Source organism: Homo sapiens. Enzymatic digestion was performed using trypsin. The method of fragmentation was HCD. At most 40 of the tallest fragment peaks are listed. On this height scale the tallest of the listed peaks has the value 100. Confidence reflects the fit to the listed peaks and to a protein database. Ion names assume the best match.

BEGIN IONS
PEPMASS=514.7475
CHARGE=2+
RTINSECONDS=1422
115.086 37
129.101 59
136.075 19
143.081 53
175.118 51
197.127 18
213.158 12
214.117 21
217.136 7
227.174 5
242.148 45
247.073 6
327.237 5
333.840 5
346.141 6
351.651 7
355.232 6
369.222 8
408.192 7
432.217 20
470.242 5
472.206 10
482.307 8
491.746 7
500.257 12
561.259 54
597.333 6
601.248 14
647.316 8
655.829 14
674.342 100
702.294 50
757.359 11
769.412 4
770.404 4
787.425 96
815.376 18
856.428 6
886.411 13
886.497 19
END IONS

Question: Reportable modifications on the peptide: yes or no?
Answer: Yes, the peptide carries carbamidomethylation on C7.

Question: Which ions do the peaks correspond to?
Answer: 175.118 [y1+ +R], 472.206 [y3+ +C[Carbamidomethyl]H], 601.248 [y4+ +E], 702.294 [y5+ +T], 351.651 [y5++], 815.376 [y6+ +L], 408.192 [y6++], 886.411 [y7+ +A], 143.081 [b2+ +AA], 214.117 [b3+ +A], 115.086 [a2+]

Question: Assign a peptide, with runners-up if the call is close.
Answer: AAALTEC[Carbamidomethyl]HR (confidence 99%)